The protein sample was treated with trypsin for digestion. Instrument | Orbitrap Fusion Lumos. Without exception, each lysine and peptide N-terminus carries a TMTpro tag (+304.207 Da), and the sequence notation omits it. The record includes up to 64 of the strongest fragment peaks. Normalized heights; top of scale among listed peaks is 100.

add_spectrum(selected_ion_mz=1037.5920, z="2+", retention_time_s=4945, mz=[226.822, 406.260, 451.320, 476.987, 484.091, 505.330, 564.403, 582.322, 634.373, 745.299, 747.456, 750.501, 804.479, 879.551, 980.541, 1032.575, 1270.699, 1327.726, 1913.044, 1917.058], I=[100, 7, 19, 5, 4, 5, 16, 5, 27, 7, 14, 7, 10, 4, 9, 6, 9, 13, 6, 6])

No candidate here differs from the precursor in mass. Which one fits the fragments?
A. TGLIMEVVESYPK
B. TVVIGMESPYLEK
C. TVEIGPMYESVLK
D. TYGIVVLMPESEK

Final answer: C, TVEIGPMYESVLK.

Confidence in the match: 99%
Interpreted peaks: y(1) (451.32), y(2) (564.40), y(4) (750.50), y(5) (879.55), y(8) (1270.70), y(9) (1327.73), b(1) (406.26), b(2) (505.33), b(3) (634.37), b(4) (747.46), b(5) (804.48), b(7) (1032.58)